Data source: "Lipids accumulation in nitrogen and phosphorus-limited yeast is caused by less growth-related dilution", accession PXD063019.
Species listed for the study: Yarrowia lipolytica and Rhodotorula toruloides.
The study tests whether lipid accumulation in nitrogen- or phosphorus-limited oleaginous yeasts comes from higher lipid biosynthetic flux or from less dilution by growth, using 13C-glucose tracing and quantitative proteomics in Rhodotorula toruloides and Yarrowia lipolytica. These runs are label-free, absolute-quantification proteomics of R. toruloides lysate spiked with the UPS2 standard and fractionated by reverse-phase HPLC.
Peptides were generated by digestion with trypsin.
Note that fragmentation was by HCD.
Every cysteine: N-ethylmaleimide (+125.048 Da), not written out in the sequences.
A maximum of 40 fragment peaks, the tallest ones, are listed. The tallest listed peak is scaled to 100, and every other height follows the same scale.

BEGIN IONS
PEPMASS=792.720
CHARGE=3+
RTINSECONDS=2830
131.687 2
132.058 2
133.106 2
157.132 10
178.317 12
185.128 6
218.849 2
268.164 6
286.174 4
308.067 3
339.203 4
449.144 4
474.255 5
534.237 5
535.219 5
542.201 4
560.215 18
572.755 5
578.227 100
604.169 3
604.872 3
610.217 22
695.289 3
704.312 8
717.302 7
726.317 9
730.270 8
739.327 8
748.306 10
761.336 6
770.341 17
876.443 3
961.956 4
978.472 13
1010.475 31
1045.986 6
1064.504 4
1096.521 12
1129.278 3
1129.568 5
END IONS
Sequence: AITAPYDRPM(ox)EPAAGISSEEVR
How sure: 60%
What each peak is: 876.443 is y8, 961.956 is y17(2+), 1010.475 is y18(2+), 1045.986 is y19(2+), 1096.521 is y20(2+), 185.128 is b2, 286.174 is b3, 268.164 is b3-18, 339.203 is b4-18, 978.472 is b19-18(2+), 157.132 is a2